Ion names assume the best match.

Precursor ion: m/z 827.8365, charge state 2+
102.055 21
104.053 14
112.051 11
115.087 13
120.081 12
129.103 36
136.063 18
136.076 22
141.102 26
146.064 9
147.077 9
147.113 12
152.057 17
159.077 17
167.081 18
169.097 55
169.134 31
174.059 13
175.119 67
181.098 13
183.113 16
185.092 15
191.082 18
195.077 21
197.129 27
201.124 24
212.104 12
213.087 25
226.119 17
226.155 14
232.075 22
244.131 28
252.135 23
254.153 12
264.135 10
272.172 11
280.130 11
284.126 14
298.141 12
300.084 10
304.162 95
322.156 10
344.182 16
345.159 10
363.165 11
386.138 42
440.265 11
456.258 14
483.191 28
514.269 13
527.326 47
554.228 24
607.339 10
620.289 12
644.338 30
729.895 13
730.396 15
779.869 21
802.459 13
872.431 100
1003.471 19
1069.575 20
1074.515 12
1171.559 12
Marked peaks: [(175.119, "y1"), (304.162, "y2"), (644.338, "y5"), (872.431, "y7"), (1003.471, "y8"), (1074.515, "y9"), (1171.559, "y10"), (174.059, "b1"), (386.138, "b3-H3PO4"), (483.191, "b4-H3PO4"), (554.228, "b5-H3PO4"), (146.064, "a1"), (102.055, "immonium E"), (104.053, "immonium M")]
Putative peptide: [Acetyl]-MET[Phospho]PAMPMPKDER
Estimated confidence: 0.99
Modified residues: acetylation on the N-terminus and phosphorylation on T3 | Elemental formula: C65H108N17O25PS3 | Calculated monoisotopic mass: 1653.6602 Da | Mass error: -1.1 ppm | Cleavages seen: 8 of 12 | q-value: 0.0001 | Neutral mass: 1653.658 Da

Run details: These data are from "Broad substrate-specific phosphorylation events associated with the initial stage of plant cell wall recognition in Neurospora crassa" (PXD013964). The sample comes from Neurospora crassa. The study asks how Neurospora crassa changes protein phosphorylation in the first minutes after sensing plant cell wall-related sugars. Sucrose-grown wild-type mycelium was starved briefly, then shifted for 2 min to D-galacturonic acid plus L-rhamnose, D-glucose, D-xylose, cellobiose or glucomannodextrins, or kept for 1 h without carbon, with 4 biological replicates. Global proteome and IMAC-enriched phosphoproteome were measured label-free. Experimental condition: strain: FGSC 2489; genotype: wild type; medium: Vogel's salts, pre-grown on 2% sucrose; treatment: glucomannodextrins; dose: 2 mM; time: 2 minute; extract: IMAC phosphopeptide enrichment. The peptides result from digestion with trypsin. The instrument in this experiment was Q Exactive.